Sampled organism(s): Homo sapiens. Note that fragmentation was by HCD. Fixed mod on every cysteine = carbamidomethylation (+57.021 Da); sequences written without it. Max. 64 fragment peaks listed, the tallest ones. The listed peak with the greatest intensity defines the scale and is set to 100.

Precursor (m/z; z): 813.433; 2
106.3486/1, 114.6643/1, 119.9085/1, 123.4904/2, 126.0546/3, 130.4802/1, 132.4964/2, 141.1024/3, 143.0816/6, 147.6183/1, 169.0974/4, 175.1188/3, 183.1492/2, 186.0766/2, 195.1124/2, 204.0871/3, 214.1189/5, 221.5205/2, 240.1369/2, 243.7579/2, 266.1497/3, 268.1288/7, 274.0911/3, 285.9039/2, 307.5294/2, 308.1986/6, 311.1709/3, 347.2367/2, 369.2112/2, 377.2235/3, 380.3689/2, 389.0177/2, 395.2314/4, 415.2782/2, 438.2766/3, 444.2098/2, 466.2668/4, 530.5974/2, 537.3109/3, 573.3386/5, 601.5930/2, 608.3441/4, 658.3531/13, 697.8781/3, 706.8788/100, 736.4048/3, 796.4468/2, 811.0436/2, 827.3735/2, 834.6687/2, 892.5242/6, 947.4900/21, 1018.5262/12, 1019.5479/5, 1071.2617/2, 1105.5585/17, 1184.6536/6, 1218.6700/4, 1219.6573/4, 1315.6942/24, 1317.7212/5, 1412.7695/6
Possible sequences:
- AAAPPLSAPNYPTISR (99%)
Molecular formula: C73H116N20O22
Explained intensity: 73%
Cleavages seen: 10 of 15
Order not fixed by the main ion series: P9-N10, P12-S15
Interpreted peaks: y(1) +R = 175.1188 | y(5) = 573.3386 | y(6) +Y = 736.4048 | y(8) +PN = 947.4900 | y(9) +A = 1018.5262 | y(10) +S = 1105.5585 | y(11) +L = 1218.6700 | y(12) +P = 1315.6942 | y(12)^2+ = 658.3531 | y(13) +P = 1412.7695 | y(13)^2+ = 706.8788 | b(2) +AA = 143.0816 | b(3) +A = 214.1189 | b(4) +P = 311.1709 | b(7) +PLS = 608.3441 | y(13)-H2O^2+ = 697.8781 | internal AP-CO = 141.1024 | internal AP = 169.0974 | internal PP = 195.1124 | internal APP = 266.1497 | internal PPL = 308.1986 | internal PLSA = 369.2112 | internal PPLS = 395.2314 | internal PPLSA = 466.2668